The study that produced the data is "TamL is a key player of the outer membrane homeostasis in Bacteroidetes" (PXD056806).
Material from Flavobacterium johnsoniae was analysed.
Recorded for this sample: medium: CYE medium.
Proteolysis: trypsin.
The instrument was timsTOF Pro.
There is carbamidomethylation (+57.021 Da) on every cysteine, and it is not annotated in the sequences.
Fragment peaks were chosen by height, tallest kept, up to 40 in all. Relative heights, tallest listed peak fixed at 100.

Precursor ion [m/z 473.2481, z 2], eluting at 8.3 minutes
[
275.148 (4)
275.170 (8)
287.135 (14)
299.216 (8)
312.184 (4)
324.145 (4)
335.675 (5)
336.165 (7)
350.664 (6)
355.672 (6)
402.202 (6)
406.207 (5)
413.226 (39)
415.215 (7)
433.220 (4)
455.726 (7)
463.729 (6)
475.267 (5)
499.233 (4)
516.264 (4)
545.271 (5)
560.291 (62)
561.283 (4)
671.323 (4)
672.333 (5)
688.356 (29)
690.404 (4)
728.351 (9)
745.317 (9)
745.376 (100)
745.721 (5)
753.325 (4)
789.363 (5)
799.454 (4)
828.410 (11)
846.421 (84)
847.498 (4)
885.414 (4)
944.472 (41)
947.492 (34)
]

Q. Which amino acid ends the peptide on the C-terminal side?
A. R = arginine.

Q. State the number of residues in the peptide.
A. The peptide is 8 residues long.

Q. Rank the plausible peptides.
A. VTGQFTHR (very strong)

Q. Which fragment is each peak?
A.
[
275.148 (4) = ?
275.170 (8) = ?
287.135 (14) = TGQ internal
299.216 (8) = ?
312.184 (4) = y2
324.145 (4) = ?
335.675 (5) = y5-18^2+
336.165 (7) = y5-17^2+
350.664 (6) = ?
355.672 (6) = ?
402.202 (6) = ?
406.207 (5) = ?
413.226 (39) = y3
415.215 (7) = ?
433.220 (4) = ?
455.726 (7) = ?
463.729 (6) = ?
475.267 (5) = ?
499.233 (4) = ?
516.264 (4) = ?
545.271 (5) = ?
560.291 (62) = y4
561.283 (4) = ?
671.323 (4) = y5-17
672.333 (5) = ?
688.356 (29) = y5
690.404 (4) = ?
728.351 (9) = y6-17
745.317 (9) = ?
745.376 (100) = y6
745.721 (5) = ?
753.325 (4) = ?
789.363 (5) = ?
799.454 (4) = ?
828.410 (11) = y7-18
846.421 (84) = y7
847.498 (4) = ?
885.414 (4) = ?
944.472 (41) = ?
947.492 (34) = ?
]

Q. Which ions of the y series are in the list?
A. y2, y3, y4, y5, y6 and y7.

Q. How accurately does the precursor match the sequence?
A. The deviation from the calculated m/z of 473.2487 is -1.2 ppm.